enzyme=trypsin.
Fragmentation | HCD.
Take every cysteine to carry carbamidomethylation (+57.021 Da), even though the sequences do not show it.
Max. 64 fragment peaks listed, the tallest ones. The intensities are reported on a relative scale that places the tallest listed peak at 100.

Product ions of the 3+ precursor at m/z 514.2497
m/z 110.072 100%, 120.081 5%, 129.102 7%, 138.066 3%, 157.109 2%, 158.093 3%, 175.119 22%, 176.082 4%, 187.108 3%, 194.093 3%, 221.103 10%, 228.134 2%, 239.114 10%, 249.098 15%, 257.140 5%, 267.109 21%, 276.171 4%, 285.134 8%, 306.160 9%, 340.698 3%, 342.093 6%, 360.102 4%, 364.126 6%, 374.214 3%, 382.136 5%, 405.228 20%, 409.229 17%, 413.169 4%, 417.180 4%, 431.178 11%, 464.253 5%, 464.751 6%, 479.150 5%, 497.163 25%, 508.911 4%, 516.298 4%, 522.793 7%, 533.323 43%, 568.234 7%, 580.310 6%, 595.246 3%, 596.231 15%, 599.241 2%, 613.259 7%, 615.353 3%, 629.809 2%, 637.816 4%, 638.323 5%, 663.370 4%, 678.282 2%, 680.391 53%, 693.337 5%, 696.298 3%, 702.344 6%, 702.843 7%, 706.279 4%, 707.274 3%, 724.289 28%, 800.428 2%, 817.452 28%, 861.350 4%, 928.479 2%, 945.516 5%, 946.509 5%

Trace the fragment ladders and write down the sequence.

Precursor (3+) at m/z 514.2497: neutral mass 1539.727 Da.

Starting from water plus a proton (19.018), the y series reads from the C-terminus:
y1 175.119: +156.101 = R
y2 306.160: +131.041 = M
y3 405.228: +99.068 = V
y4 533.323: +128.095 = K
y5 680.391: +147.068 = F
y6 817.452: +137.061 = H
y7 945.516: +128.064 = Q
Whole peptide (MH+) minus the last y ion: 595.22 = residues left unassigned

b series from the N-terminal end, starting value H+ (1.007):
b2 267.109: +266.102 = a mass that would fit E + H
b3 382.136: +115.027 = D
b4 497.163: +115.027 = D
b5 596.231: +99.068 = V
b6 724.289: +128.058 = Q
b7 861.350: +137.061 = H

What the steps support is [266.102 Da]DDVQHFKVMR; they leave the rest open.

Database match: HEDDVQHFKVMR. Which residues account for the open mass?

Gap 266.102 -> HE (266.102)
Whole peptide: calculated 1539.725 Da, measured 1539.727.

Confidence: 0.99
Interpreted peaks:
- imm(H), 110.07
- y5, 680.39
- y4, 533.32
- y6, 817.45
- b6, 724.29
- b4, 497.16
- y1, 175.12
- b2, 267.11
- y3, 405.23
- y6^2+, 409.23
- b5, 596.23
- b2-H2O, 249.10
- b7^2+, 431.18
- a2, 239.11
- y2, 306.16
- HF internal, 285.13
- a5, 568.23
- y8^2+, 522.79
- y11^2+ M+1, 702.84
- b3-H2O, 364.13
- y11^2+, 702.34
- EDD-H2O internal, 342.09
- y9^2+, 580.31
- b3, 382.14
- y7, 945.52
- imm(F), 120.08
- y11-H2O^2+, 693.34
- HF-CO internal, 257.14
- b4-H2O, 479.15
- y5-NH3, 663.37
- EDD internal, 360.10
- y10^2+, 637.82
- FK internal, 276.17
- y4-NH3, 516.30
- b6-H2O, 706.28
- b7, 861.35
- y1-NH3, 158.09
- y5^2+, 340.70
- a6, 696.30
- y6-NH3, 800.43
- y1-H2O, 157.11
- y7-NH3, 928.48
- VQ internal, 228.13